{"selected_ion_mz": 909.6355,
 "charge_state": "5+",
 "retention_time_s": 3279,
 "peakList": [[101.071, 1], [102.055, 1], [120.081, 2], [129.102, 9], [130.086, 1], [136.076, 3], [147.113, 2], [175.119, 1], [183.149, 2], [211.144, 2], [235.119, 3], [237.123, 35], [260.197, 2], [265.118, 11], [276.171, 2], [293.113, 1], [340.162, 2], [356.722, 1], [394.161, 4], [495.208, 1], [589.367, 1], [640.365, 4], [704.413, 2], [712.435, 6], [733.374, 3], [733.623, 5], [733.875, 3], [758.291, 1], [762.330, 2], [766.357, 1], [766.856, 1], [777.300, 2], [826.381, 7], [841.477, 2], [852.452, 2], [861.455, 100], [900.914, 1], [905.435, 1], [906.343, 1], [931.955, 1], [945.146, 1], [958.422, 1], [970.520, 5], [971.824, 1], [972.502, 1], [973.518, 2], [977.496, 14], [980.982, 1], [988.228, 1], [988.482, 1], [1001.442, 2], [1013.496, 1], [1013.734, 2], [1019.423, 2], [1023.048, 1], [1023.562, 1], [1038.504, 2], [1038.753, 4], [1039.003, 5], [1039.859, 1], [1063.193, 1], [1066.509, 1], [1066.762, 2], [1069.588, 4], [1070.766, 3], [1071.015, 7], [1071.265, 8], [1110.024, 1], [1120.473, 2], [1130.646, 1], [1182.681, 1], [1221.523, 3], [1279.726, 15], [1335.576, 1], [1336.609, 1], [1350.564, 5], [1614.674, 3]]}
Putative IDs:
1) TYETTLEKC[+57.0215]C[+57.0215]AAADPHEC[+57.0215]YAKVFDEFKPLVEEPQNLIK 0.90
Mods: carbamidomethylation on C9, carbamidomethylation on C10 and carbamidomethylation on C18; Mass error: +0.6 ppm; Protein match: Albumin (ALB, P02768); Position in protein: 376-413; Species: Homo sapiens; Order not shown by the fragments: T1-Y2, T5-A11, A12-D14, H16-K21, F23-F26, P33-L36
Ions assigned:
a2: 237.123
y11: 1279.726
y24+++: 977.496
b2: 265.118
y1-H2O: 129.102
y6: 712.435
y8: 970.520
y9: 1069.588
b3: 394.161
y11++: 640.365
immonium Y: 136.076
b14: 1614.674
y7: 841.477
y1: 147.113
y16++: 973.518
y12++: 704.413
immonium F: 120.081
y2: 260.197
int PQN: 340.162
int PHEC[+57.0215]YA: 758.291
y10: 1182.681
immonium E: 102.055
y27+++: 1063.193
immonium Q: 101.071
y23+++: 945.146
b4: 495.208
y1-NH3: 130.086
y17++: 1023.048
y6++: 356.722

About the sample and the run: This one is from Homo sapiens. Experimental condition: material: right atrium biopsy; clinical group: mitral valve regurgitation; fraction: 2. The digest was prepared with trypsin. Acquisition details: instrument Q Exactive, fragmentation HCD.